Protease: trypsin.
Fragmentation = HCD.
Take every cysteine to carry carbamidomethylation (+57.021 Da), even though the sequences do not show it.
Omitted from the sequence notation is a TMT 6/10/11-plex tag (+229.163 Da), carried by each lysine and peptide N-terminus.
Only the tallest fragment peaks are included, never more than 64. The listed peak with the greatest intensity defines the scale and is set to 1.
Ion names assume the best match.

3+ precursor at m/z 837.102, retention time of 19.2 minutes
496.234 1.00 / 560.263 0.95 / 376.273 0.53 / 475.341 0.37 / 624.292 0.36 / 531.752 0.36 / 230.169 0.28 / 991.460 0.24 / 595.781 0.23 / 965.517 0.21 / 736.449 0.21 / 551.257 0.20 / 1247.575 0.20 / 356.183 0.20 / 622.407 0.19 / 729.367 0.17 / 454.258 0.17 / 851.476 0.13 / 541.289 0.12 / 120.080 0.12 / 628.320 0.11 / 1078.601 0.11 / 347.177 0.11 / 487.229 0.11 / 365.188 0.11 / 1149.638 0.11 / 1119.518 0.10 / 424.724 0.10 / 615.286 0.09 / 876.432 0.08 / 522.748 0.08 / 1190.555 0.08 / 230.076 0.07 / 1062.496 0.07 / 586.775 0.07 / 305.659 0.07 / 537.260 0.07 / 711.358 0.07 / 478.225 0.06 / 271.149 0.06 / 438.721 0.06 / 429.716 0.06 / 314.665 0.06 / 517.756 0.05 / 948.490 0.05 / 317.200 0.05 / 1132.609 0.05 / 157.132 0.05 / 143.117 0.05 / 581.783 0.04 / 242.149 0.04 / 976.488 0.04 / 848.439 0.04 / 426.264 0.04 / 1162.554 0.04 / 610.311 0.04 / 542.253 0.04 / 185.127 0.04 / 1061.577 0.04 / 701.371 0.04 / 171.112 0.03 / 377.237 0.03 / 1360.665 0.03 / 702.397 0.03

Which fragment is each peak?
F immonium (120.080), GI-CO internal (143.117), IA-CO internal (157.132), GI internal (171.112), IA internal (185.127), ND internal (230.076), cleaved tag (230.169), AGI internal (242.149), b3^2 (271.149), b4-H2O^2 (305.659), b4^2 (314.665), b1 (317.200), b5-H2O^2 (356.183), b5^2 (365.188), y1 (376.273), a2 (426.264), b6-H2O^2 (429.716), b6^2 (438.721), b2 (454.258), y2 (475.341), b7-H2O^2 (487.229), b7^2 (496.234), b8-H2O^2 (522.748), b8^2 (531.752), b3 (541.289), b9-H2O^2 (551.257), b9^2 (560.263), b10-H2O^2 (586.775), b10^2 (595.781), b4-H2O (610.311), b11-H2O^2 (615.286), y3 (622.407), b11^2 (624.292), b4 (628.320), a5 (701.371), b5-H2O (711.358), b5 (729.367), y4 (736.449), a6 (848.439), y5 (851.476), b6 (876.432), y6-NH3 (948.490), y6 (965.517), y17-NH3^2 (976.488), b7 (991.460), y7-NH3 (1061.577), b8 (1062.496), y7 (1078.601), b9 (1119.518), y8-NH3 (1132.609), y8 (1149.638), a10 (1162.554), b10 (1190.555), b11 (1247.575), b12 (1360.665)

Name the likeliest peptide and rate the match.
SHSSTFDAGAGIALNDNFVK
Posterior probability: 0.99
Runners-up: none found

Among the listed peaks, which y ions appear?
y1, y2, y3, y4, y5, y6, y7 and y8.

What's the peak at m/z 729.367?
Assignment for m/z 729.367: b5, i.e. the first 5 residues (SHSST), charge 1+.

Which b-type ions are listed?
b1, b2, b3, b4, b5, b6, b7, b8, b9, b10, b11 and b12.